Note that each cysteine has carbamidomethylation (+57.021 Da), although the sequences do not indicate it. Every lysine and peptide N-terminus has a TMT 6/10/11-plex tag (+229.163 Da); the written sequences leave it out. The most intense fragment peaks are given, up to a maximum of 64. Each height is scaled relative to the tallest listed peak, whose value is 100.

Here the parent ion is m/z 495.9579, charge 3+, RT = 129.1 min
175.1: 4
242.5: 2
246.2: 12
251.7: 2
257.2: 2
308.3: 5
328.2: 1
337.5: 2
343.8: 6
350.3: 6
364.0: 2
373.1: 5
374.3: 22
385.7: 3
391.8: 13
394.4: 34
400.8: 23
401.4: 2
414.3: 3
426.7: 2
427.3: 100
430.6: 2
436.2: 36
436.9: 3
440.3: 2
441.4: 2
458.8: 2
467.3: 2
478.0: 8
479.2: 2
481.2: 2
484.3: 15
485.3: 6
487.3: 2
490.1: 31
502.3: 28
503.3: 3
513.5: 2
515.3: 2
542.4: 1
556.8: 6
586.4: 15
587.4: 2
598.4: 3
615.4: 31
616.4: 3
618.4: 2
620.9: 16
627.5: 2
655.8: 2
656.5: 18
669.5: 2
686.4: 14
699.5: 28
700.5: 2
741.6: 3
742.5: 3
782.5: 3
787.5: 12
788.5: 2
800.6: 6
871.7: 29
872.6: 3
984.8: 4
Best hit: LGDAITALQQAR
Confidence: secure, 99%
Lower-ranked matches: nothing close
Elemental formula: C61[13C]4H113N18[15N]O20; Calculated monoisotopic mass: 1484.8514 Da; Matched intensity: 87%; Cleavages seen: 9 of 11; Protein match: Tetratricopeptide repeat protein 21B (TTC21B, Q7Z4L5); Location: 847-858; Taxon: Homo sapiens; Residues whose order the peaks leave open: L1-D3
Fragment ions: 427.3 b_7-H2O²⁺, 436.2 b_7²⁺, 394.4 y_7²⁺, 490.1 precursor-H2O³⁺, 615.4 y_5, 871.7 b_7, 502.3 y_4, 699.5 b_5, 400.8 b_6²⁺, 374.3 y_3, 656.5 b_11²⁺, 620.9 b_10²⁺, 586.4 b_4, 484.3 y_4-H2O, 686.4 y_6, 391.8 b_6-H2O²⁺, 787.5 y_7, 246.2 y_2, 343.8 y_6²⁺, 800.6 b_6, 556.8 b_9²⁺, 308.3 y_5²⁺, 175.1 y_1, 984.8 b_8, 782.5 b_6-H2O, 503.3 y_4 13C, 598.4 y_5-NH3, 616.4 y_5 13C, 872.6 b_7 13C, 700.5 b_5 13C, 487.3 a_3, 515.3 b_3, 587.4 b_4 13C, 788.5 y_7 13C

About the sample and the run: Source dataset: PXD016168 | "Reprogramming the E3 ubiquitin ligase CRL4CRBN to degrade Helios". Taxon: Homo sapiens. Conditions of this sample: run type: fraction series; strain: Jurkat; material: cells; health: T-cell acute lymphoblastic leukemia cell line; time: 4 hours; tmt channels: vehicle (DMSO) x3, ALV1 1 µM, ALV2 1 µM; fraction: 20. Digestion enzyme: trypsin. Recorded with CID fragmentation (instrument: Orbitrap Fusion Lumos). Fragments were measured at unit resolution, so match them within 0.5 m/z.